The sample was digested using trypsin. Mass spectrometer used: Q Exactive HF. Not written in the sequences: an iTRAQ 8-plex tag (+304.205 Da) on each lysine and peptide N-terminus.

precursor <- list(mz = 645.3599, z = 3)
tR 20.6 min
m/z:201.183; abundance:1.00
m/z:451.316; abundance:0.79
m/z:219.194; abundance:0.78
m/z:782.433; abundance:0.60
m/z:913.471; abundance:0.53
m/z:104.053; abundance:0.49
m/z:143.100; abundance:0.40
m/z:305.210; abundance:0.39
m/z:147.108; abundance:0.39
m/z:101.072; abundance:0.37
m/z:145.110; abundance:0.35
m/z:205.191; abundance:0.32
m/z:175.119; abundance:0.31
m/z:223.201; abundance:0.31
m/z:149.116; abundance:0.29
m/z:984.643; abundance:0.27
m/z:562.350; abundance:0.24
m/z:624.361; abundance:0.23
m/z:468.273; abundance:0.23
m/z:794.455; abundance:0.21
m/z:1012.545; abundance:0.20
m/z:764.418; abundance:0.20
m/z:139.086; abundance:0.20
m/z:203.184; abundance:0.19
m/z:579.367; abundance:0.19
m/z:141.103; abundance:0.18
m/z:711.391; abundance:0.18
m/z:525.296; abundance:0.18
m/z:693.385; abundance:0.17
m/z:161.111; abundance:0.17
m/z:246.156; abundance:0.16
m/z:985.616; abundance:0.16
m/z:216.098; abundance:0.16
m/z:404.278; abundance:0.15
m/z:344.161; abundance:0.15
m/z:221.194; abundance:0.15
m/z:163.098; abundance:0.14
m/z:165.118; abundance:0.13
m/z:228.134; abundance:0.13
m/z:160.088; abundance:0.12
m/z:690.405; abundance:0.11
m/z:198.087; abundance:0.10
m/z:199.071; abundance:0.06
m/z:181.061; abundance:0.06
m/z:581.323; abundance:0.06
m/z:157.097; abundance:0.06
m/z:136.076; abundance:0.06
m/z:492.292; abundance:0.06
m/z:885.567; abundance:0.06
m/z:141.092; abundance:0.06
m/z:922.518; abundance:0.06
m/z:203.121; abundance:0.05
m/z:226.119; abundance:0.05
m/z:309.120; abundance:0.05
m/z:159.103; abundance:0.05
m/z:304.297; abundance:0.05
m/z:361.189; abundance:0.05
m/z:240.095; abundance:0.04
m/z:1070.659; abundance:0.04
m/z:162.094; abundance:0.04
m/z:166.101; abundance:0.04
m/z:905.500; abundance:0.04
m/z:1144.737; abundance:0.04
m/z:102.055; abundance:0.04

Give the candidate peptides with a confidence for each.
YGVSAMVQSQQK, 99%

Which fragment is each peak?
451.316 is y1 | 782.433 is b5 | 913.471 is b6 | 104.053 is immonium M | 305.210 is intact tag | 101.072 is immonium Q | 562.350 is y2-NH3 | 624.361 is b3 | 468.273 is b1 | 794.455 is y4 | 1012.545 is b7 | 764.418 is b5-H2O | 579.367 is y2 | 711.391 is b4 | 525.296 is b2 | 693.385 is b4-H2O | 690.405 is y3-NH3 | 136.076 is immonium Y | 922.518 is y5 | 905.500 is y5-NH3

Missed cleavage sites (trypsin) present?
None present.

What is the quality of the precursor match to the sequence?
Calculation gives m/z 645.3590, hence an error of +1.4 ppm.